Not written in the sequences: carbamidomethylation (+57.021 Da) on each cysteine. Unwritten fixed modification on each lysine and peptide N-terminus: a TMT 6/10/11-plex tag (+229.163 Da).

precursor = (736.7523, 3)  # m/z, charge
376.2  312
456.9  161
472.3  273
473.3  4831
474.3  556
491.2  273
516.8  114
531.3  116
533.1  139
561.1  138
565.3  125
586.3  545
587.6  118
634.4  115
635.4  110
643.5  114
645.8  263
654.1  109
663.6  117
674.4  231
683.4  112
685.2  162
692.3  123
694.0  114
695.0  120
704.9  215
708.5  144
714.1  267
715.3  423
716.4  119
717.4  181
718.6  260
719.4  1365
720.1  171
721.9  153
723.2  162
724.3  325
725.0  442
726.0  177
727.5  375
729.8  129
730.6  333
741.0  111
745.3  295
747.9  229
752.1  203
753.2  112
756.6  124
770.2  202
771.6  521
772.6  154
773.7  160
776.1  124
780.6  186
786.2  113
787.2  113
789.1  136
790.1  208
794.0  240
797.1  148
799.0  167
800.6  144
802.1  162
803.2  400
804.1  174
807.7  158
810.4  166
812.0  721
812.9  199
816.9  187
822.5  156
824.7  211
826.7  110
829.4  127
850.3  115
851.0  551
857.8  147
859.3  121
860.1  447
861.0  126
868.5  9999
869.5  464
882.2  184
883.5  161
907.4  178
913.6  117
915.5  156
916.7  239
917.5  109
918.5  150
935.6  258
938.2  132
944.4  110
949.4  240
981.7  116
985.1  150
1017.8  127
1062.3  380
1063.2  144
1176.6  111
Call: ETATIGFINNFGQIPK, confident, 99%
Mods: only the fixed ones | Calculated monoisotopic mass: 2207.2356 Da | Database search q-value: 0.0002 | Organism: Homo sapiens | Residues the ladder does not order: E1-I5, G6-F7, I8-N10
Identified fragments:
376.2: y1
473.3: y2
474.3: y2 M+1
586.3: y3
645.8: b10++
719.4: b11++
745.3: b5
747.9: b12++
771.6: y5
772.6: y5 M+1
812.0: b13++
868.5: b14++
949.4: b7

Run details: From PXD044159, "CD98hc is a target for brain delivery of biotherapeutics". The sample under study is from Homo sapiens. The digestion used trypsin. Setup: Orbitrap Fusion, CID. Fragment masses are of low resolution, good to about 0.5 m/z.